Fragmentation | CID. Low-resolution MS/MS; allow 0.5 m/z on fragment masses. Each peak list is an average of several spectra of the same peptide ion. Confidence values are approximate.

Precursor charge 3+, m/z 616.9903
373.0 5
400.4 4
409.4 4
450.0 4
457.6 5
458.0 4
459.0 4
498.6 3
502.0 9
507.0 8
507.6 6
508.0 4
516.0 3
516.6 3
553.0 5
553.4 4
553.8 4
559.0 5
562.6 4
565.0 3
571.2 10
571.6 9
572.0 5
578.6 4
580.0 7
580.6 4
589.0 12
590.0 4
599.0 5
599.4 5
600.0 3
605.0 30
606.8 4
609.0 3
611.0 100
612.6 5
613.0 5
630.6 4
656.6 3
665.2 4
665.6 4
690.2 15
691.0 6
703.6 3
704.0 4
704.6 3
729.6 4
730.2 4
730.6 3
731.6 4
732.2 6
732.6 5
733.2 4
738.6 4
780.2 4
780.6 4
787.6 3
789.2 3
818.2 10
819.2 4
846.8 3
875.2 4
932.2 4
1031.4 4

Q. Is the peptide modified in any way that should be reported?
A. None.

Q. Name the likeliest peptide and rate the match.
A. VGTQGPHVGVVQTSETPR - 0.99

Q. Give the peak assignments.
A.
373.0	y3+
502.0	y4+
571.2	b12-H2O++ or y5-H2O+
589.0	y5+
590.0	y5+ 13C
611.0	parent-H2O+++
690.2	y6+
732.2	y14++
818.2	y7+
819.2	y7+ 13C
846.8	y16++
1031.4	b11+

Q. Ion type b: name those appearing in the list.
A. b11.

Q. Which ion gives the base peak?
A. m/z 611.0 is identified as parent-H2O+++, representing the whole peptide after loss of water.

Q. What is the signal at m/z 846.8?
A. mz=846.8; ion=y16++; description=the last 16 residues (TQGPHVGVVQTSETPR), charge 2+